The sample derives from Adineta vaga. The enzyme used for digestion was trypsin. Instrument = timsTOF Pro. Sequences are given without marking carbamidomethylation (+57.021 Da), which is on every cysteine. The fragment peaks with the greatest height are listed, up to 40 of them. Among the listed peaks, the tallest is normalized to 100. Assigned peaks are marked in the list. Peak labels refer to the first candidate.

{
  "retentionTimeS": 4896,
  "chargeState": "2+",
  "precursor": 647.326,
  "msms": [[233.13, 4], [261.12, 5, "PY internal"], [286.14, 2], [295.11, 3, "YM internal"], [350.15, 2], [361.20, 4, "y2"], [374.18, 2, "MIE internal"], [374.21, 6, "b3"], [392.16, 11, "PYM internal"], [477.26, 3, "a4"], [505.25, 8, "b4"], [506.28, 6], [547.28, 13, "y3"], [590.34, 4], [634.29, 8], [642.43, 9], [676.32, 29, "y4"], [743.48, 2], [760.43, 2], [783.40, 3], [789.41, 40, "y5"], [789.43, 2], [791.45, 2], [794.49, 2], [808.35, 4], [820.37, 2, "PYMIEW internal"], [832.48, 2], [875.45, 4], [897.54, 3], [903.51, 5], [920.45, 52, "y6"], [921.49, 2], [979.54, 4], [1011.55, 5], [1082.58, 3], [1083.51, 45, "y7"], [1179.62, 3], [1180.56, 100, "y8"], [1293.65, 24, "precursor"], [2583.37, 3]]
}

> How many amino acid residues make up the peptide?
9 residues.

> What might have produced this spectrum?
IPYMIEWWR, probability 0.99

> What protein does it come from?
5'-nucleotidase (EDS130_LOCUS38962, A0A815J174, Adineta ricciae), residues 106 to 114; it is shared, with other genes numbering 5.

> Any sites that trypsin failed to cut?
Zero.

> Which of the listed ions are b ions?
b3 and b4.